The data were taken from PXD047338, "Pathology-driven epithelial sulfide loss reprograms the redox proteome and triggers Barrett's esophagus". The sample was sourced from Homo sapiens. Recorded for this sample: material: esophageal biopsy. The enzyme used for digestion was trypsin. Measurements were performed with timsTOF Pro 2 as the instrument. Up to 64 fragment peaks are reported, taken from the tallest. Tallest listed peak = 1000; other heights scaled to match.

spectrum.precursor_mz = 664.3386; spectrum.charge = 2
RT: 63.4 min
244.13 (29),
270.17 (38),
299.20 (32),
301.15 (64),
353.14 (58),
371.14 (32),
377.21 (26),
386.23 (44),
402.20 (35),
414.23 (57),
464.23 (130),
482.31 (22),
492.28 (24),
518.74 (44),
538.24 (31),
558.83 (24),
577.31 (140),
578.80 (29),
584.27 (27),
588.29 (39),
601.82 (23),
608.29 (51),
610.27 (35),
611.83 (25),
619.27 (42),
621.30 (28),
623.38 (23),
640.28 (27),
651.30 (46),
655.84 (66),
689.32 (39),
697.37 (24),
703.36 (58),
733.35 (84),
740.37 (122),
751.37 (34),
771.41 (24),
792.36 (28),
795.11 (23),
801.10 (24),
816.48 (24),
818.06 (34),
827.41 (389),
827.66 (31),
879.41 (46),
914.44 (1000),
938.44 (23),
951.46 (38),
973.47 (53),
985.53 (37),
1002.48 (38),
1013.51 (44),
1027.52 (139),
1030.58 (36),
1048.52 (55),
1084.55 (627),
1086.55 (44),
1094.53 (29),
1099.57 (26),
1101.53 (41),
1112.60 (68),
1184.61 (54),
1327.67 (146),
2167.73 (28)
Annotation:
| m/z | ion |
|---|---|
| 244.13 | b3 |
| 301.15 | b4 |
| 377.21 | y3 |
| 414.23 | b5 |
| 464.23 | y4 |
| 577.31 | y5 |
| 588.29 | b7 |
| 611.83 | y12-H2O(2+) |
| 733.35 | b8-H2O |
| 740.37 | y6 |
| 751.37 | b8 |
| 827.41 | y7 |
| 914.44 | y8 |
| 951.46 | b10 |
| 1027.52 | y9 |
| 1084.55 | y10 |
| 1327.67 | precursor |
Likeliest peptide: SGVGLSSYLSTEK
ID confidence: almost certain
Modified residues: none
Elemental formula: C57H94N14O22
Order taken from the database: S1-V3, T11-K13